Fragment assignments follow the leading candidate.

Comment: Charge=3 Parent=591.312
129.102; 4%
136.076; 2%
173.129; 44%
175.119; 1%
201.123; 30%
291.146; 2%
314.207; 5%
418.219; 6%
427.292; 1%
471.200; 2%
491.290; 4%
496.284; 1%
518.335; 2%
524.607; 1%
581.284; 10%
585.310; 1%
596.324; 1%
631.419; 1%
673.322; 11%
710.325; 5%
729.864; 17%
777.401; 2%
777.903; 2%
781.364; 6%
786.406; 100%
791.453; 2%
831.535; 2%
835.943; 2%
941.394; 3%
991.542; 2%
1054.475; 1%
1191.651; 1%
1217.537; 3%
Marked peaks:
175.119	y1
418.219	y3
581.284	y4
291.146	y4++
710.325	y5
781.364	y6
941.394	y7
471.200	y7++
1054.475	y8
1217.537	y9
673.322	y10++
729.864	y11++
786.406	y12++
524.607	y12+++
835.943	y13++
201.123	b2
314.207	b3
427.292	b4
831.535	b7
496.284	b8++
1191.651	b10
596.324	b10++
777.401	y12-H2O++
173.129	a2
585.310	precursor-H2O+++
518.335	int(LLKY)
136.076	imm. Y
777.903	y12-H2O++ 13C
Best match: TVLLKYLC[Carbamidomethyl]AEYGWR
Reliability: firm
Other contenders: none found
PTMs: carbamidomethylation on C8
Elemental formula: C83H126N20O21S
Bonds covered: 12 of 13
Order not fixed by the main ion series: G12-W13

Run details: Sample details: run type: standard. Ions fragmented via HCD. Sample: chemically synthesised peptides.